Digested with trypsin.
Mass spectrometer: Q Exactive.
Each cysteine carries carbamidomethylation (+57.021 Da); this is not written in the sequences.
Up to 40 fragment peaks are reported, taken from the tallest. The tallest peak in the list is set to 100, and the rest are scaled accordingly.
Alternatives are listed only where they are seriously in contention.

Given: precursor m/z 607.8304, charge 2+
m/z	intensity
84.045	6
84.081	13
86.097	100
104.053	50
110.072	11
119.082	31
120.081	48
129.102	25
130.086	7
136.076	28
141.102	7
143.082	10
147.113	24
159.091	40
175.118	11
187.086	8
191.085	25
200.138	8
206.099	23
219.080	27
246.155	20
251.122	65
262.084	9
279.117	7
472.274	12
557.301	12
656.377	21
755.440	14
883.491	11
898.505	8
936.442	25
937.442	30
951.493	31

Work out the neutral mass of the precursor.
A neutral mass of 1213.646 Da follows from (m/z − 1.00728) × 2.

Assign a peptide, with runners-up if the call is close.
SMLGAVVPVDAR
How sure: secure
Next best: none

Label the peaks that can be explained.
175.118	y1 +R
246.155	y2 +A
557.301	y5 +PVD
656.377	y6 +V
755.440	y7 +V
883.491	y9 +GA
219.080	b2 +SM
951.493	b10-H2O
191.085	a2
86.097	imm. L/I
104.053	imm. M